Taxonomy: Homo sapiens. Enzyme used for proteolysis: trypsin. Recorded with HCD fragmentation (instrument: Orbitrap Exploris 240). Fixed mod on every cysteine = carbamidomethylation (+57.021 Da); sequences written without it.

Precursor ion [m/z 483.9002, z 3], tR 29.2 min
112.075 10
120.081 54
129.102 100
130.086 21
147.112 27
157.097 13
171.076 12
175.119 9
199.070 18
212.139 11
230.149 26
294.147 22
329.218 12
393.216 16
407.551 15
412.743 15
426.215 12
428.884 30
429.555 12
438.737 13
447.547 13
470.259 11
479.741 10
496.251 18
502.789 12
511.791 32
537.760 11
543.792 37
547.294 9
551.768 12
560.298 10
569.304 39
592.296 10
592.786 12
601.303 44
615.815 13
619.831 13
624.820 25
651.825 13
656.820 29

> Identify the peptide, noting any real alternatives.
1. M(ox)TDFDRFKVM(ox)K [0.99]

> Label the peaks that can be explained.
{"120.081": "imm. F", "129.102": "y1-H2O", "130.086": "y1-NH3", "147.112": "y1", "230.149": "y2-CH4SO", "294.147": "y2", "329.218": "y3-CH4SO", "393.216": "y3", "412.743": "y6++", "470.259": "y7++", "511.791": "y8-CH4SO++", "543.792": "y8++", "547.294": "int DRFK", "569.304": "y9-CH4SO++", "592.296": "y9-H2O++", "592.786": "y9-NH3++", "601.303": "y9++", "619.831": "y10-CH4SO++", "651.825": "y10++"}